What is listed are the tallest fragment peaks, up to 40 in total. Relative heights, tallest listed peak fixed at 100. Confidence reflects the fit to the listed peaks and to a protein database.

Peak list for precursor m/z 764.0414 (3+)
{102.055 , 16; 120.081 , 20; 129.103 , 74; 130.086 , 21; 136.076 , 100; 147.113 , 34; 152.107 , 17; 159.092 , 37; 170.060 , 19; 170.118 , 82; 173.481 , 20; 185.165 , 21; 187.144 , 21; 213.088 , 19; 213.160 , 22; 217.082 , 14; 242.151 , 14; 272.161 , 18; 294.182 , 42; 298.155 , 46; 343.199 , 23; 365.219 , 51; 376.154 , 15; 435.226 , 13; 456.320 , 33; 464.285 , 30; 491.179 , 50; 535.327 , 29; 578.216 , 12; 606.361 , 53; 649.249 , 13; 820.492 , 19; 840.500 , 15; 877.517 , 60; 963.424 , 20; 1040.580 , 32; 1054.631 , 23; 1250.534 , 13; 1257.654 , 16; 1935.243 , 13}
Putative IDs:
- WKPDYDSAASEYGK[hydroxyisobutyryl]AAVAFK | very likely, 90%
Chemical formula: C106H152N24O33 | Error: +3.1 ppm | Cleavages seen: 10 of 19 | Protein match: Gamma-soluble NSF attachment protein (Napg, Q9CWZ7) | Taxon: Mus musculus | Precursor neutral mass: 2289.102 Da | Stretches of unproven order: W1-A8, A9-E11
Ion assignments: Imm-E (102.055), Imm-F (120.081), y1-18 (129.103), y1-17 (130.086), Imm-Y (136.076), y1 (147.113), Imm-W (159.092), int PD (213.088), int SE (217.082), int AAV (242.151), int GK[hydroxyisobutyryl] (272.161), y2 (294.182), b2-17 (298.155), int GK[hydroxyisobutyryl]A (343.199), y3 (365.219), int PDY (376.154), int YGK[hydroxyisobutyryl] (435.226), y4 (464.285), int PDYD (491.179), y5 (535.327), y6 (606.361), int PDYDSA (649.249), y7 (820.492), y8 (877.517), b8 (963.424), y9 (1040.580), b11 (1250.534)

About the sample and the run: Sample from Mus musculus. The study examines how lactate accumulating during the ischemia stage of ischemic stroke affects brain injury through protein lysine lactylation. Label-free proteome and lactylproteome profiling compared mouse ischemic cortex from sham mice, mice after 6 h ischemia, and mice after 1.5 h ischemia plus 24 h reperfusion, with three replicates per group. Protease: trypsin. Mass spectrometer Q Exactive Plus, fragmentation HCD.